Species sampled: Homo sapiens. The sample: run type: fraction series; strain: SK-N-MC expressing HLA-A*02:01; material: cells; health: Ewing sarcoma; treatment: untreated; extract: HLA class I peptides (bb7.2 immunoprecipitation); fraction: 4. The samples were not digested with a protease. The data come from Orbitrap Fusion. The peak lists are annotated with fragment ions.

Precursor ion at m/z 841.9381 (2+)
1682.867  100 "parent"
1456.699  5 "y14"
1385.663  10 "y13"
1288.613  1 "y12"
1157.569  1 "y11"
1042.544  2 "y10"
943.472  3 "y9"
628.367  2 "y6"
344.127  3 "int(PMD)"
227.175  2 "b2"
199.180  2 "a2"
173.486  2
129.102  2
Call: LLAPMDVGEEPLEKAA (90%)
Mods: none
Precursor mass error: +1.2 ppm
Cleavages seen: 7 of 15
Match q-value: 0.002
Species: Homo sapiens
Precursor neutral mass: 1681.862 Da
Residues whose order the peaks leave open: G8-E10, P11-A16